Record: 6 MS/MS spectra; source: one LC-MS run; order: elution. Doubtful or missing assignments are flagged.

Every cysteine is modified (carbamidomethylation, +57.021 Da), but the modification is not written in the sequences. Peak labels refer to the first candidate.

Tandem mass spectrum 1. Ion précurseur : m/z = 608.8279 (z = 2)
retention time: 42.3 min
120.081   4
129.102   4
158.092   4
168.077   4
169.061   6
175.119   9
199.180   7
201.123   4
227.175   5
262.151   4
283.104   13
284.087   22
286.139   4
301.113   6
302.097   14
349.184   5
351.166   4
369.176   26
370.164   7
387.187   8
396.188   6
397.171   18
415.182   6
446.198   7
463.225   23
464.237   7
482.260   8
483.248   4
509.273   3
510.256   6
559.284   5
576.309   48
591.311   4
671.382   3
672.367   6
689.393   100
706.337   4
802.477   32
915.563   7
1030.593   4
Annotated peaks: 689.393 = y6; 576.309 = y5; 802.477 = y7; 463.225 = y4; 284.087 = b3-18; 397.171 = b4-18; 302.097 = b3; 175.119 = y1; 387.187 = a4; 199.180 = int LI-28; 446.198 = y4-17; 915.563 = y8; 415.182 = b4; 510.256 = b5-18; 169.061 = b2-18; 672.367 = y6-17; 227.175 = int LI; 349.184 = y3; 559.284 = y5-17; 286.139 = int GDL; 1030.593 = y9; 158.092 = y1-17; 262.151 = y2; 671.382 = y6-18
Shortlist:
  Q[Deamidated]GDLIIINSSR 70%
  QGDLIIINSSR as its M+1 isotope 30%
A deamidated peptide is hard to tell from a heavier isotope of the unmodified one.

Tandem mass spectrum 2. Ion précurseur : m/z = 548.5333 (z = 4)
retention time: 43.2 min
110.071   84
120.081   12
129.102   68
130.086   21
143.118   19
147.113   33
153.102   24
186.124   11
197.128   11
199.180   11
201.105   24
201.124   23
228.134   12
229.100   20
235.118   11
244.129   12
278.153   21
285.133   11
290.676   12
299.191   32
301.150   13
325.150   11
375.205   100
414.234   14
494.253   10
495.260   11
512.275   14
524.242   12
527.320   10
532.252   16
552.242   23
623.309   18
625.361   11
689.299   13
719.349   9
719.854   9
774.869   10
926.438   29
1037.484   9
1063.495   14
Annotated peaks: 375.205 = y3; 110.071 = imm. H; 129.102 = y1-18; 147.113 = y1; 926.438 = y8; 201.105 = int PM-28; 130.086 = y1-17; 278.153 = y2; 229.100 = int PM; 532.252 = y9^2; 414.234 = int KDIG; 1063.495 = y9; 228.134 = b2; 120.081 = imm. F; 244.129 = int KD; 495.260 = b5-18; 325.150 = b3-18; 235.118 = int HP; 285.133 = int FH; 774.869 = b14-18^2; 494.253 = y4-18
Shortlist:
  [Acetyl]-GKDIGLQINFHGDELHPMK 90%
Modified residues: acetylation on the N-terminus
Molecular formula: C97H151N27O29S
Backbone bonds with an ion: 6 of 18

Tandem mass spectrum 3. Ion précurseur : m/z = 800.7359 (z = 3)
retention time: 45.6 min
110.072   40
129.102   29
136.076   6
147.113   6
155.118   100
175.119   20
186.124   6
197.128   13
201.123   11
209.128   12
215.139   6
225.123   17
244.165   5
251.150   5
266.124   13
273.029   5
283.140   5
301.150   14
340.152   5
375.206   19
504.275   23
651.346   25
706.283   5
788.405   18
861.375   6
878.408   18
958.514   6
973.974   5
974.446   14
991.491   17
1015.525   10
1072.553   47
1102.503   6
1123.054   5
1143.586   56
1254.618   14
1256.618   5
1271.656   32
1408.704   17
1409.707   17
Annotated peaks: 1143.586 = y11; 1072.553 = y10; 110.072 = imm. H; 1271.656 = y12; 651.346 = y5; 504.275 = y4; 175.119 = y1; 788.405 = y6; 1409.707 = y13+i; 1408.704 = y13; 301.150 = int AGAT; 1254.618 = y12-17; 974.446 = b9-18; 266.124 = int HQ; 209.128 = b2-18; 201.123 = int TV; 1015.525 = y9; 136.076 = imm. Y; 958.514 = y8; 861.375 = b8-18; 251.150 = int IH; 1123.054 = y21^2
Shortlist:
  [Acetyl]-LAGATYMEIHQAGGGIHFTVER 90%
Modified residues: acetylation on the N-terminus
Molecular formula: C106H162N30O32S
Backbone bonds with an ion: 11 of 21

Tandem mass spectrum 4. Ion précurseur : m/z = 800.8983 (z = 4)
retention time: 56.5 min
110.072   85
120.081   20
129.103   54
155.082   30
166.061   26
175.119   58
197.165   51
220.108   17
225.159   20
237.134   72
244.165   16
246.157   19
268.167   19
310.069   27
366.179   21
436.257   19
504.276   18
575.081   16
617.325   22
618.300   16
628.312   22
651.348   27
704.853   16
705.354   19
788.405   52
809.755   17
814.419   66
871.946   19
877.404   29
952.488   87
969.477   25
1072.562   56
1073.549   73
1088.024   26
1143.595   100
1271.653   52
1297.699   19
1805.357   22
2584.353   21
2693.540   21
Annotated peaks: 1143.595 = y11; 110.072 = imm. H; 237.134 = b2; 175.119 = y1; 1072.562 = y10; 788.405 = y6; 1271.653 = y12; 651.348 = y5; 366.179 = b3; 120.081 = imm. F; 705.354 = y13^2+i; 504.276 = y4; 704.853 = y13^2
Shortlist:
  VHEFAMKLAGATYMEIHQAGGGIHFTVER 90%
Modified residues: none
Molecular formula: C143H218N40O40S2
Backbone bonds with an ion: 10 of 28

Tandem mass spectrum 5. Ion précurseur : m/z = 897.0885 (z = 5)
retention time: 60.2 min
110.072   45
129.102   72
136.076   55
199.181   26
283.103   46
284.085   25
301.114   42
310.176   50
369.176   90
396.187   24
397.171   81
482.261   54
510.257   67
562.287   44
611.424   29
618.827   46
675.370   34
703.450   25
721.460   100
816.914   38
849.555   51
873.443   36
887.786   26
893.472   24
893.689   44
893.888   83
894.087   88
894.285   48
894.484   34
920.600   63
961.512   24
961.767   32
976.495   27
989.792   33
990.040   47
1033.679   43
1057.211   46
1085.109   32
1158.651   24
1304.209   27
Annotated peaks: 721.460 = y6; 894.087 = precursor-17^5+2i; 893.888 = precursor-17^5+i; 397.171 = b4-17; 129.102 = y1-18; 510.257 = b5-17; 920.600 = y8; 136.076 = imm. Y; 849.555 = y7; 310.176 = y2; 894.285 = precursor-17^5+3i; 283.103 = b3-18; 110.072 = imm. H; 893.689 = precursor-17^5; 1033.679 = y9; 301.114 = b3; 816.914 = b14-17^2; 284.085 = b3-17; 396.187 = b4-18
Shortlist:
  QGDLIIINSSRWEHLIYQFGGHHELIEYVIAKGKLIYK 60%
  something else 40%

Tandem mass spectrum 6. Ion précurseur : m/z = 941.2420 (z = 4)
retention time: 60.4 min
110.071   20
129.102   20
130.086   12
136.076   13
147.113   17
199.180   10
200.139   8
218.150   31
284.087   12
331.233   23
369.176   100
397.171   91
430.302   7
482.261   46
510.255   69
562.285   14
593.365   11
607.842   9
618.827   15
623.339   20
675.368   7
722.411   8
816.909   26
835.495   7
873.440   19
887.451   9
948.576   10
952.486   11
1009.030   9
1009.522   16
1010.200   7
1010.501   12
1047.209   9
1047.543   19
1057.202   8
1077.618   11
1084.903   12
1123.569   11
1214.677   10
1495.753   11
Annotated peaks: 369.176 = a4; 397.171 = b4; 510.255 = b5; 482.261 = a5; 218.150 = y2; 816.909 = b14^2; 331.233 = y3; 110.071 = imm. H; 129.102 = y1-18; 623.339 = b6; 1047.543 = y26^3+i; 147.113 = y1; 1009.522 = y25^3; 136.076 = imm. Y; 130.086 = y1-17; 1084.903 = y27^3; 284.087 = b3; 593.365 = y5; 952.486 = y16^2; 1495.753 = b13; 1077.618 = y9; 1214.677 = y10; 948.576 = y8; 1047.209 = y26^3; 1009.030 = y17^2; 607.842 = y10^2; 1057.202 = b27^3; 200.139 = y2-18; 722.411 = y6; 430.302 = y4; 835.495 = y7
Shortlist:
  [Gln->pyro-Glu]-QGDLIIINSSRWEHLIYQFGGHHELIEYVIAK 99%
Modified residues: cyclisation to pyroglutamate on the N-terminus
Molecular formula: C175H261N45O48
Backbone bonds with an ion: 19 of 31

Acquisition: The sample derives from Homo sapiens. The sample was digested using trypsin. These are HCD spectra.